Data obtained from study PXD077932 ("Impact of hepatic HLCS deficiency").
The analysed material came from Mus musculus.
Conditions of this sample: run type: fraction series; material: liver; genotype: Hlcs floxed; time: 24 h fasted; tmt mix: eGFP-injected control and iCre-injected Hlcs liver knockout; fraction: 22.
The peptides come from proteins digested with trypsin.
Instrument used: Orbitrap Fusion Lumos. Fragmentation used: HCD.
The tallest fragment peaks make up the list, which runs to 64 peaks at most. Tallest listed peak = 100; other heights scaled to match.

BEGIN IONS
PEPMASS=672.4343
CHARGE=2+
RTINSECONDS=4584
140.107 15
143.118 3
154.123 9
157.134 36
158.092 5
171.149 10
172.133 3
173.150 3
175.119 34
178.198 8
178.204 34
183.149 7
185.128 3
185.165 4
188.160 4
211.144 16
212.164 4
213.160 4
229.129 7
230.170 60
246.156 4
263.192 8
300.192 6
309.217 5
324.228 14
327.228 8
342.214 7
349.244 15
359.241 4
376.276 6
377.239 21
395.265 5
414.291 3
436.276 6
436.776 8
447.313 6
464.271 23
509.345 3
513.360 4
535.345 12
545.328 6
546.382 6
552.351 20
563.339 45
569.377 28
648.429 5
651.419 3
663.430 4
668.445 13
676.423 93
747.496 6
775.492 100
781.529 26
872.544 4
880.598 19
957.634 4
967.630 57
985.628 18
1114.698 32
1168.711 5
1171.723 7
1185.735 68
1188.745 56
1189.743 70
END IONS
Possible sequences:
#1 [+229.1629]-FSVLVPLLAR [high]
PTMs: a TMT 6/10/11-plex tag on the N-terminus
Elemental formula: C62[13C]4H111N14[15N]O14
Precursor error: +0.1 ppm
Share of listed intensity explained: 66%
Bonds covered: 9 of 9
From protein: Peroxisomal coenzyme A diphosphatase NUDT7 (Nudt7, Q99P30)
Protein positions: 40-49
Organism: Mus musculus
Measured neutral mass: 1342.854 Da
Identified fragments: 157.134 = internal LA-CO, 158.092 = y1-NH3, 175.119 = y1, 183.149 = internal PL-CO, 185.128 = internal LA, 185.165 = internal VL-CO, 211.144 = internal PL, 213.160 = internal VL, 229.129 = y2-NH3, 230.170 = intact tag, 246.156 = y2, 300.192 = internal SVL, 324.228 = internal PLL, 342.214 = y3-NH3, 349.244 = a1, 359.241 = y3, 377.239 = b1, 395.265 = internal PLLA, 436.276 = a2, 464.271 = b2, 535.345 = a3, 545.328 = b3-H2O, 552.351 = y5-NH3, 563.339 = b3, 569.377 = y5, 648.429 = a4, 651.419 = y6-NH3, 663.430 = precursor-H2O²⁺, 668.445 = y6, 676.423 = b4, 747.496 = a5, 775.492 = b5, 781.529 = y7, 872.544 = b6, 880.598 = y8, 957.634 = a7, 967.630 = y9, 985.628 = b7